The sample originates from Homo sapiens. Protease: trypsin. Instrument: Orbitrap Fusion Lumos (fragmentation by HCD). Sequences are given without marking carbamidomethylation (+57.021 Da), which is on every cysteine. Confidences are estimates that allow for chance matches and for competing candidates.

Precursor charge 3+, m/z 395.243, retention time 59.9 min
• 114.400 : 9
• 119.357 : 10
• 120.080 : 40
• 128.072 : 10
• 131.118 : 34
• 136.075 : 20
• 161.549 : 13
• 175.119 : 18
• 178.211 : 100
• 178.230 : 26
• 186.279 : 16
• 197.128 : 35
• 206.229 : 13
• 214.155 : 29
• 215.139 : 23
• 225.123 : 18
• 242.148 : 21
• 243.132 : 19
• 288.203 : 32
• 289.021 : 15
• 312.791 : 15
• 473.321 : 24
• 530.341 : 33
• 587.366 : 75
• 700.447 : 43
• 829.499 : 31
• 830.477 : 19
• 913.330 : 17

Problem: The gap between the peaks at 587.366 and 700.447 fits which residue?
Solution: gap=113.081; residue=leucine or isoleucine (L/I); residue mass=113.084

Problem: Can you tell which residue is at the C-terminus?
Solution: The residue is arginine (R).

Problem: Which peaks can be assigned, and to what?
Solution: 175.119: y1 +R, 288.203: y2 +L, 530.341: y3 +K[GG], 587.366: y4 +G, 700.447: y5 +I, 829.499: y6 +E, 242.148: b2 +LQ, 225.123: b2-NH3, 214.155: a2

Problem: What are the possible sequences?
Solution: LQIEIGK[GG]LR
Confidence in the match: 0.99

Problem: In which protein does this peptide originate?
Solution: Lamin-B2 (LMNB2, Q03252), residues 117 to 125.

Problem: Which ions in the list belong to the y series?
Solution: y1, y2, y3, y4, y5 and y6.

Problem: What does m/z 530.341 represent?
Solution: m/z 530.341 is labelled y3, which refers to the last 3 residues (KLR), charge 1+.

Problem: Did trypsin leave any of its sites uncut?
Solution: Missed sites: 0.